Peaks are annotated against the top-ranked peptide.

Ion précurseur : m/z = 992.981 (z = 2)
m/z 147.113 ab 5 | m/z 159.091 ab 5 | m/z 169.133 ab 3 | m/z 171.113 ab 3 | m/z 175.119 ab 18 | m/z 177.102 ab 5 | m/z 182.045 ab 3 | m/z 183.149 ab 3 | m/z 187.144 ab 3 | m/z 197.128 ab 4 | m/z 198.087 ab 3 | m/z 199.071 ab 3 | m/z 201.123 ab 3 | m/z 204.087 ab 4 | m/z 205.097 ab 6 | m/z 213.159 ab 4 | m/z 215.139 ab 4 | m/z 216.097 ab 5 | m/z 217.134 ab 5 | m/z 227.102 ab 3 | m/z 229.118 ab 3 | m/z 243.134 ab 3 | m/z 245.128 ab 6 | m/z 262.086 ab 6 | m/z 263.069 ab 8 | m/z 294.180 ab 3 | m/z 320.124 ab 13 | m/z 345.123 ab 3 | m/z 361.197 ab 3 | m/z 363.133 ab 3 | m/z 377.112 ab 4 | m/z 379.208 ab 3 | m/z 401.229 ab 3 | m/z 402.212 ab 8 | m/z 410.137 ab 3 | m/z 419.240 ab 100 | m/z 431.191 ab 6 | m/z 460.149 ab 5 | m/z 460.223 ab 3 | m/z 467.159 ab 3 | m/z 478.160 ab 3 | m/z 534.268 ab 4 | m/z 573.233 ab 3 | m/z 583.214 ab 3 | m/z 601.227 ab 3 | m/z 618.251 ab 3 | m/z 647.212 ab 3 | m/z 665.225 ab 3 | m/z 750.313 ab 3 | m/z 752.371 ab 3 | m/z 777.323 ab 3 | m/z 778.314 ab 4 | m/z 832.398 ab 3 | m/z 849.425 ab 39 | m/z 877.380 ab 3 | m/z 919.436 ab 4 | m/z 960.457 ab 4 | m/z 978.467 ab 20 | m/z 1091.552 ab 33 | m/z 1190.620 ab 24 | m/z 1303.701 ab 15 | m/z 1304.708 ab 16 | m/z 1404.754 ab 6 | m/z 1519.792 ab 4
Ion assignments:
175.119 y1 +R
419.240 y3 +PF
534.268 y4 +D
752.371 y6 +FA
849.425 y7 +P
978.467 y8 +E
1091.552 y9 +I
1190.620 y10 +V
1303.701 y11 +L
1404.754 y12 +T
205.097 b2 +GF
320.124 b3 +D
467.159 b4 +M[Oxidation]
401.229 y3-H2O
402.212 y3-NH3
832.398 y7-NH3
960.457 y8-H2O
618.251 b6-CH4SO
665.225 b6-NH3
777.323 b7-H2O
778.314 b7-NH3
877.380 b8-NH3
177.102 a2
187.144 internal TL-CO
197.128 internal TL-H2O
198.087 internal NT-H2O
213.159 internal LV
215.139 internal TL
216.097 internal NT
217.134 internal PF-CO
227.102 internal EP
243.134 internal IE
245.128 internal PF
262.086 internal M[Oxidation]N
263.069 internal DM[Oxidation]
345.123 internal M[Oxidation]NT-H2O
363.133 internal M[Oxidation]NT
377.112 internal DM[Oxidation]N
410.137 internal FDM[Oxidation]
431.191 internal PFAD
478.160 internal DM[Oxidation]NT
1304.708 y11 iso1
Top hit: GFDM[Oxidation]NTLVIEPFADPFR
Reliability: 99%
Modifications: oxidation on M4 | Formula: C91H133N21O27S | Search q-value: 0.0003

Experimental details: Protein digestion was performed with trypsin. Acquisition details: instrument Q Exactive, fragmentation HCD.